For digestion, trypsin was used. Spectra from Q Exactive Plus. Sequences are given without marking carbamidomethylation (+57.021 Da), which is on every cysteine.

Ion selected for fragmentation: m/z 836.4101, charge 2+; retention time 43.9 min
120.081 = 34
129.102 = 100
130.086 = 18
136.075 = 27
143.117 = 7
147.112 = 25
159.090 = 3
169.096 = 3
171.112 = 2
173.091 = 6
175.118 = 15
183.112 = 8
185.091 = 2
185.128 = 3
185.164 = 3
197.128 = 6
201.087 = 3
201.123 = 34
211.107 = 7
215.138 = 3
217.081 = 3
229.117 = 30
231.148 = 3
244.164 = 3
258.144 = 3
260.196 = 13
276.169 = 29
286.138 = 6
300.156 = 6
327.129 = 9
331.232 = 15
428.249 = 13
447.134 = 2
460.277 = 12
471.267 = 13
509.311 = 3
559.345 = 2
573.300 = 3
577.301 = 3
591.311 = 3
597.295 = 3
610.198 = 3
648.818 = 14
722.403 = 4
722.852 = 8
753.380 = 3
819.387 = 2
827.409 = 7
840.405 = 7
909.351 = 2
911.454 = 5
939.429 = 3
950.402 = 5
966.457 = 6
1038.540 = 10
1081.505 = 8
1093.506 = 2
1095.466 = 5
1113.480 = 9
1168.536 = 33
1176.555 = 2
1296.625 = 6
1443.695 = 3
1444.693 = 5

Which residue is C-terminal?
Lysine (K).

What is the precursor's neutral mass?
Evaluating 2 × (m/z − 1.00728) gives 1670.806 Da.

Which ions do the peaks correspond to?
ion	m/z
immonium F	120.081
y1-H2O	129.102
y1-NH3	130.086
immonium Y	136.075
y1	147.112
internal EA-CO	173.091
internal AL	185.128
internal EA	201.087
a2	201.123
b2-H2O	211.107
b2	229.117
y2	260.196
internal FK	276.169
internal VEA	300.156
y3	331.232
internal SDED	447.134
y4	460.277
y5	559.345
b5-H2O	573.300
b5	591.311
y11++	648.818
y6	722.403
prec-H2O++	827.409
b8	950.402
y9	1081.505
b9-H2O	1095.466
b9	1113.480
y10	1168.536
y11	1296.625
y12	1443.695

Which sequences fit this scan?
EVFKSDEDYVEALK (secure)

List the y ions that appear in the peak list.
y1, y2, y3, y4, y5, y6, y9, y10, y11 and y12.

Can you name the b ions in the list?
b2, b5, b8 and b9.

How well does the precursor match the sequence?
The error is +1.0 ppm, given a calculated m/z of 836.4092.